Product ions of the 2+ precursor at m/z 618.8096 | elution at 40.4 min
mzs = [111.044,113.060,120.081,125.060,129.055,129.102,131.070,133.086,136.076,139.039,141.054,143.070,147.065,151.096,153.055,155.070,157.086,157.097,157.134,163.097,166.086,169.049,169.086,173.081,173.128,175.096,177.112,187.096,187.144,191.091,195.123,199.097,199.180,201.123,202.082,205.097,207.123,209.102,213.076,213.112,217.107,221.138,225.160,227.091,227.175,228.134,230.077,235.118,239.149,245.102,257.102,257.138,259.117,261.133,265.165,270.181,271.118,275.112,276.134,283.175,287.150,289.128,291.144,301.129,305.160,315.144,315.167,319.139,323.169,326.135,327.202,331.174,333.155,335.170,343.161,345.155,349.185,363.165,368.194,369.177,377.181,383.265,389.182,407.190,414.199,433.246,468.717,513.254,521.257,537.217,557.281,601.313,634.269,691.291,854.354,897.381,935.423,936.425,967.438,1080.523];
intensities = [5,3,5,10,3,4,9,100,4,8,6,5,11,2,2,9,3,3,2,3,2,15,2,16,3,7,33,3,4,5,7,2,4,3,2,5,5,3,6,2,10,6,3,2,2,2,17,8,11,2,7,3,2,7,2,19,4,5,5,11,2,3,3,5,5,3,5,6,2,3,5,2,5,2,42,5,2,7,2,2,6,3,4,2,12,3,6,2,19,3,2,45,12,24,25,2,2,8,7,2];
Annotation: a(2) (129.10), imm Y (136.08), b(2) (157.10), b(3) (270.18), b(4) (383.27), y(5) (537.22), y(6) (634.27), y(7) (691.29), y(8) (854.35), y(9) (967.44), y(10) (1080.52)
Likeliest peptide: GVLLYGPPGC[+45.9877]SK
Confidence in the match: 90%
Protein match: ATPase family gene 2 protein homolog A (Afg2a, Q3UMC0); Position in protein: 663-674; Organism: Mus musculus; Measured neutral mass: 1235.605 Da

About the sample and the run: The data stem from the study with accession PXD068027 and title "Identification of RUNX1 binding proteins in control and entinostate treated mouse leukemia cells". Sample origin: Mus musculus. Sample details: strain: CM+ leukemia cells (Cbfb+/56M, Mx1-Cre+), mixed C57BL/6;129S background; material: leukemia cells, nuclear lysate; health: acute myeloid leukemia; treatment: vehicle (DMSO); time: 24 h; extract: anti-RUNX1 immunoprecipitation. The proteins underwent trypsin digestion. Instrument used: Orbitrap Fusion Lumos. Fragmentation used: HCD.